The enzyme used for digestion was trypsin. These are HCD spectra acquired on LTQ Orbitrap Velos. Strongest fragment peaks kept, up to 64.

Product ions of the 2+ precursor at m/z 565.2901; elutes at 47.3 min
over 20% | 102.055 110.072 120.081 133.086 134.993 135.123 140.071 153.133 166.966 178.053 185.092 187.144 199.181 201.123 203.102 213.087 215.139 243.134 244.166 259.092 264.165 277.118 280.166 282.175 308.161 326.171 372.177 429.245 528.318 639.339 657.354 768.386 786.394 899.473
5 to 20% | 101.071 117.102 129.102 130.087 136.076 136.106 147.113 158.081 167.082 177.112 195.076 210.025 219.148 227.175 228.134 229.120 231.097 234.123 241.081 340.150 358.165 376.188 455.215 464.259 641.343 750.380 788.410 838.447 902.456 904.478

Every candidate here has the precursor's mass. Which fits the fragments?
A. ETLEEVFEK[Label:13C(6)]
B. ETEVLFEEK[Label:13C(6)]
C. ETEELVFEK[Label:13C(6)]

A, peptide ETLEEVFEK[Label:13C(6)].

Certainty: 99%
Interpreted peaks: 102.055 a1, 120.081 imm. F, 135.123 y1-H2O, 136.106 y1-NH3, 153.133 y1, 187.144 internal TL-CO, 201.123 internal EV-CO, 203.102 a2, 213.087 b2-H2O, 215.139 internal TL, 229.120 internal EV, 231.097 b2, 241.081 internal EE-H2O, 243.134 internal LE, 259.092 internal EE, 264.165 y2-H2O, 277.118 internal FE, 282.175 y2, 326.171 b3-H2O, 372.177 internal LEE, 376.188 internal EVF, 429.245 y3, 455.215 b4-H2O, 528.318 y4, 639.339 y5-H2O, 657.354 y5, 768.386 y6-H2O, 786.394 y6, 899.473 y7